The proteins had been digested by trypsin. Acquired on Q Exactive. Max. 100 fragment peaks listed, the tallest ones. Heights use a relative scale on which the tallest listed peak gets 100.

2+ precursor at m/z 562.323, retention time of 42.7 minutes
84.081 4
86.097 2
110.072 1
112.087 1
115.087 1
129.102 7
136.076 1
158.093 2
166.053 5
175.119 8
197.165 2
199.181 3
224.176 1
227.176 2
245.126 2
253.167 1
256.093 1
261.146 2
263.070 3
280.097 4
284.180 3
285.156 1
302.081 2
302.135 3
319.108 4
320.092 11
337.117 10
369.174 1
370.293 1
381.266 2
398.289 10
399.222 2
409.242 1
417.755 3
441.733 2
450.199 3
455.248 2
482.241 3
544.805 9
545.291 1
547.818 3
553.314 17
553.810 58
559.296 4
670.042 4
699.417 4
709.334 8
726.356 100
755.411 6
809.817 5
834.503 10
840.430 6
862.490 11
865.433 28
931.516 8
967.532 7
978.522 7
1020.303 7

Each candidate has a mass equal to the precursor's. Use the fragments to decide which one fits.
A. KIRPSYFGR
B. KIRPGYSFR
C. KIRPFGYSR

Choice C (KIRPFGYSR).

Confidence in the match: 0.99
Peak assignments: imm. K-NH3 (84.08); imm. L/I (86.10); imm. R-NH3 (112.09); imm. Y (136.08); y1-NH3 (158.09); y1 (175.12); b2-H2O (224.18); y2-NH3 (245.13); a3 (370.29); b3-NH3 (381.27); b3 (398.29); y7++ (441.73); y4 (482.24); precursor-H2O++ (553.31); precursor-NH3++ (553.81); b6 (699.42); y6-NH3 (709.33); y6 (726.36); a7 (834.50); b7 (862.49); y7-NH3 (865.43); b8-H2O (931.52); y8-NH3 (978.52)